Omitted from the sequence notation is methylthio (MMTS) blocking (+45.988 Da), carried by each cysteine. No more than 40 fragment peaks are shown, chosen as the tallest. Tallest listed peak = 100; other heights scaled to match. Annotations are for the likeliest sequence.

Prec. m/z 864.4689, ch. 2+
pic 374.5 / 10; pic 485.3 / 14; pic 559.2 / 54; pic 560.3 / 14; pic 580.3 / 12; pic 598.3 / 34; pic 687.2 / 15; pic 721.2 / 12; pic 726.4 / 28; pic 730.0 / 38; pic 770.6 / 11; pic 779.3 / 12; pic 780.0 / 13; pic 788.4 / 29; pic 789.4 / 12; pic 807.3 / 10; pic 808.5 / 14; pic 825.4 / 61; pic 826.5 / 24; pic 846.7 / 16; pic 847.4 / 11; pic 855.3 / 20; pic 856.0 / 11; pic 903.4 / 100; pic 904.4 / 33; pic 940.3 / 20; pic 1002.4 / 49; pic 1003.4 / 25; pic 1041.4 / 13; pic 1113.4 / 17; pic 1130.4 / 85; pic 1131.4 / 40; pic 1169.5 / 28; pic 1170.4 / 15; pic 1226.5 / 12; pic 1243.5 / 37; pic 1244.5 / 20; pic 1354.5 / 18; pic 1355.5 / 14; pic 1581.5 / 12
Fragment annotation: 485.3 is b5; 559.2 is y5; 560.3 is y5 13C; 580.3 is b6-H2O; 598.3 is b6; 687.2 is y6; 726.4 is b7; 730.0 is y13++; 779.3 is y14++; 788.4 is y7; 789.4 is y7 13C; 807.3 is b8-H2O; 808.5 is b8-NH3; 825.4 is b8; 826.5 is b8 13C; 855.3 is parent-H2O++; 903.4 is y8; 904.4 is y8 13C; 940.3 is b9; 1002.4 is y9; 1003.4 is y9 13C; 1041.4 is b10; 1113.4 is y10-NH3; 1130.4 is y10; 1131.4 is y10 13C; 1169.5 is b11; 1170.4 is b11 13C; 1226.5 is b12; 1243.5 is y11; 1244.5 is y11 13C; 1354.5 is b13; 1355.5 is b13 13C; 1581.5 is b15
Candidate sequences:
1. AVVSQIQVDTQGQNLK (near certain, 99%)
Chemical formula: C73H126N22O26; Precursor mass error: +1.1 ppm; Backbone bonds with an ion: 12 of 15; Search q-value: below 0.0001; Neutral mass: 1726.923 Da; Order not shown by the fragments: A1-V2, S4-Q5, N14-L15

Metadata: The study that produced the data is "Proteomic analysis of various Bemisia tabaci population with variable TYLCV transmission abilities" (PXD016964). The sample originates from Bemisia tabaci. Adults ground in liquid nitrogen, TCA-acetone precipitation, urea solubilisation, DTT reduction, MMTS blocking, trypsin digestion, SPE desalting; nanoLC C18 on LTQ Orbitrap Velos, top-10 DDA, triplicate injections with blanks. The sample: material: whole adult insects; medium: cotton seedlings. Proteolysis: trypsin. Mass spectrometer: LTQ Orbitrap Velos. MS2 resolution: low (0.5 m/z tolerance).